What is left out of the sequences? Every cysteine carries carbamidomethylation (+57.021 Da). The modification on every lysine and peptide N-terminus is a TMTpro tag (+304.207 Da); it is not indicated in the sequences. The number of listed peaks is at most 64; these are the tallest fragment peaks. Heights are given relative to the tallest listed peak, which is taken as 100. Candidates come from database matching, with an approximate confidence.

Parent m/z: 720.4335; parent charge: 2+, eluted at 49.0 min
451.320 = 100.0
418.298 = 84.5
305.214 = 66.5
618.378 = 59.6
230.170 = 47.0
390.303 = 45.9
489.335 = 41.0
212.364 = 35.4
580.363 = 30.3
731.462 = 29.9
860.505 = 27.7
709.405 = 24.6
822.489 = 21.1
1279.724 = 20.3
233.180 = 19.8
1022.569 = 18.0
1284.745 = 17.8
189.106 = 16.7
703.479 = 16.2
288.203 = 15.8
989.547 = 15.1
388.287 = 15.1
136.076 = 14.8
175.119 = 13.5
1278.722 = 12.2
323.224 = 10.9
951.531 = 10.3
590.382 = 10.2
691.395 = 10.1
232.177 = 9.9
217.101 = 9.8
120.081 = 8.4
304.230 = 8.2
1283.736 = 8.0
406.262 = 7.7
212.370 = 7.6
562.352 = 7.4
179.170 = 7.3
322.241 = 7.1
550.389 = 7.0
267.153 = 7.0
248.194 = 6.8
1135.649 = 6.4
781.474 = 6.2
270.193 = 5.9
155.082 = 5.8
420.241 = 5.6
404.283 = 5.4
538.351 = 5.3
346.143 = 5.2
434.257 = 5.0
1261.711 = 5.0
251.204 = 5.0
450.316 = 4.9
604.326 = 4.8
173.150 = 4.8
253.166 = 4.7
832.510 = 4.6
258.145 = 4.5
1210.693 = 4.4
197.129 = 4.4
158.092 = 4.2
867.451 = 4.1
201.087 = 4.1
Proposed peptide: LAEIEEK
Probability: 0.45
Not ruled out: IAELEEK, probability 0.45; LAELEEK, probability 0.10
Ions assigned, assuming the first: 451.320 [y1], 580.363 [y2], 709.405 [y3], 822.489 [y4], 951.531 [y5], 1022.569 [y6], 418.298 [b1], 489.335 [b2], 618.378 [b3], 731.462 [b4], 860.505 [b5], 989.547 [b6], 562.352 [y2-18], 691.395 [y3-18], 390.303 [a1], 590.382 [a3], 832.510 [a5], 201.087 [internal AE], 305.214 [cleaved tag]

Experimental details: The sample originates from Rattus norvegicus. Sample details: material: whole brain. Proteins were digested with trypsin. Peptides were fragmented with HCD and the spectra were recorded on Orbitrap Fusion.